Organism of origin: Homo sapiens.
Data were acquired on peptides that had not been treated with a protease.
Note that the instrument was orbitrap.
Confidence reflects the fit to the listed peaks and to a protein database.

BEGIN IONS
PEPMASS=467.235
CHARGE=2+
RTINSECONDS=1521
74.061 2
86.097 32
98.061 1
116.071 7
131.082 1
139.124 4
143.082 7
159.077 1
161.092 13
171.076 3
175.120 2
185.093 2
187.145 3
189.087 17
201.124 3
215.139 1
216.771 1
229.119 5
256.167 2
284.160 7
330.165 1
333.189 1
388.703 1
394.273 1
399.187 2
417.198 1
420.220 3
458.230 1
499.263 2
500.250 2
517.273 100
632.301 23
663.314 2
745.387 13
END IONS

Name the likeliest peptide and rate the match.
STIDPSGTR (99%)

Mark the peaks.
175.120 = y1 +R, 333.189 = y3 +GT, 420.220 = y4 +S, 517.273 = y5 +P, 632.301 = y6 +D, 745.387 = y7 +I, 189.087 = b2 +ST, 417.198 = b4 +ID, 499.263 = y5-H2O, 500.250 = y5-NH3, 171.076 = b2-H2O, 284.160 = b3-H2O, 399.187 = b4-H2O, 161.092 = a2, 458.230 = p-H2O++, 131.082 = internal GT-CO, 159.077 = internal GT, 185.093 = internal PS, 187.145 = internal TI-CO, 201.124 = internal ID-CO, 215.139 = internal TI, 229.119 = internal ID, 330.165 = internal TID, 74.061 = immonium T, 86.097 = immonium L/I

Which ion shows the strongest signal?
What appears at m/z 517.273 is y5, namely the last 5 residues (PSGTR), charge 1+.